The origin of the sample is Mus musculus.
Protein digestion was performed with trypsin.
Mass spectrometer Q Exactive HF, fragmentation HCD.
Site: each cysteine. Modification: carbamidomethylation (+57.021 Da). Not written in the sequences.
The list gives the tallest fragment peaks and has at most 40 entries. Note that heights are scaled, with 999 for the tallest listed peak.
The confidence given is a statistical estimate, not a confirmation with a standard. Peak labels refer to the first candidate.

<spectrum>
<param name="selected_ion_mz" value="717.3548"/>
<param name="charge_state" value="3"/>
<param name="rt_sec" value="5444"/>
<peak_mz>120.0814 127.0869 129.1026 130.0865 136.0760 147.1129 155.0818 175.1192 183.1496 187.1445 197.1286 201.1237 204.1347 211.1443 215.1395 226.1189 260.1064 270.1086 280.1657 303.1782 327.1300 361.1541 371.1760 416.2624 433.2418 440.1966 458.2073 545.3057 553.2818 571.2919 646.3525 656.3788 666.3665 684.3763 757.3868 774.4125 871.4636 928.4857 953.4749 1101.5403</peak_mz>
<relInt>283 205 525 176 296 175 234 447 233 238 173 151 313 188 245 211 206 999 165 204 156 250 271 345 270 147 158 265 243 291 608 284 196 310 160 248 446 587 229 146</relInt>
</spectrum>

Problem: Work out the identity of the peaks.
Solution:
ion	m/z
y1 +R	175.1192
y2 +Q	303.1782
y3 +L	416.2624
y4 +E	545.3057
y5 +T	646.3525
y6 +Q	774.4125
y7 +P	871.4636
y8 +G	928.4857
b2 +LP	211.1443
b5 +LCS	571.2919
b6 +L	684.3763
b9 +PGD	953.4749
y6-NH3	757.3868
b5-H2O	553.2818
b6-H2O	666.3665
a2	183.1496
a6	656.3788
internal-PG-CO	127.0869
internal-PG	155.0818
internal-SL	201.1237
internal-PQ	226.1189
internal-PGD	270.1086
internal-GDPG	327.1300
internal-LCS	361.1541
internal-PLC	371.1760
internal-PLCS	458.2073

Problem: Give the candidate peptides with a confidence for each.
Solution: LPLCSLPGDPGDGPQTELQR
ID confidence: 90%
Competing matches: n/a

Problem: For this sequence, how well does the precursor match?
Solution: The mass error is -2.2 ppm, as the calculated m/z is 717.3564.

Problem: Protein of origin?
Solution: Ataxin-7-like protein 3B (Atxn7l3b, Q3UD01), residues 72 to 91.

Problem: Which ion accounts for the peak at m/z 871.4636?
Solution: m/z 871.4636 is labelled y7, which refers to the last 7 residues (PQTELQR), charge 1+.